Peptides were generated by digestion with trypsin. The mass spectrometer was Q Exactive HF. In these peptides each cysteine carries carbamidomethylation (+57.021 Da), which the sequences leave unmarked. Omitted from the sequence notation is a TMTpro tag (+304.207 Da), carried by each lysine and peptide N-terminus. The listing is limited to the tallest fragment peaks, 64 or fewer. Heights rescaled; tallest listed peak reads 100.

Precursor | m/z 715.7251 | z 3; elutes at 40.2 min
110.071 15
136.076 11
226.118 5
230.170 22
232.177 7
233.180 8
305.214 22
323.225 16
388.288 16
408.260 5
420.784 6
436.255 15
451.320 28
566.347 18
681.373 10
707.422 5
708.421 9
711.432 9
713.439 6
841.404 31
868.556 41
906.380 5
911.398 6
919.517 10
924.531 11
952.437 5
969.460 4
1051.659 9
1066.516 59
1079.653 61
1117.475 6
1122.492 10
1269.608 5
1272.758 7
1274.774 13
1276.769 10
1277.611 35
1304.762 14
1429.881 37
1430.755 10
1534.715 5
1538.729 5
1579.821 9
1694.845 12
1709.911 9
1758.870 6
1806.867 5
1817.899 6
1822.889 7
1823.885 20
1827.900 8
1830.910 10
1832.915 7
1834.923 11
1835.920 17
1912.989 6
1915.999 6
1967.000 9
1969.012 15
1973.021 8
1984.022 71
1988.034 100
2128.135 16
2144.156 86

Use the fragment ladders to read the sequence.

A precursor at m/z 715.7251 with charge 3+ means a neutral mass of 2144.153 Da.

y ladder, read from the C-terminal end, beginning with water plus a proton (19.018):
y1 451.320: +432.302 = K(+304.21)
y2 566.347: +115.027 = D
y3 681.373: +115.026 = D
y4 841.404: +160.031 = C(+57.02)
y5 969.460: +128.056 = Q
y6 1066.516: +97.056 = P
y8 1277.611: +211.095 = a gap that could be N + P
y9 1709.911: +432.300 = K(+304.21)
Step from the last y ion to MH+: 435.25 = M with the terminal +304.21

The b ladder begins at 1.007 (a proton) and is read from the N-terminus:
b1 436.255: +435.248 = M with the terminal +304.21
b2 868.556: +432.301 = K(+304.21)
b4 1079.653: +211.097 = a gap that could be N + P
b6 1304.762: +225.109 = a gap that could be P + Q
b8 1579.821: +275.059 = a gap that could be C(+57.02) + D
b9 1694.845: +115.024 = D
From the end of the b ladder to the whole peptide (MH+, less water): 432.31 = K(+304.21)

Sequence with mass gaps: MK<211.097>PQCDDK.

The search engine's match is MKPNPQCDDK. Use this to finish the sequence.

The gap of 211.097 is PN, calculated 211.096.
Calculated mass 2144.154 Da; observed 2144.153 Da.

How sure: 99%
Assignments:
305.214	tag ion
408.260	a1
436.255	b1
451.320	y1
566.347	y2
681.373	y3
841.404	y4
868.556	b2
952.437	y5-NH3
969.460	y5
1051.659	a4
1066.516	y6
1079.653	b4
1276.769	a6
1277.611	y8
1304.762	b6
1579.821	b8
1694.845	b9
1709.911	y9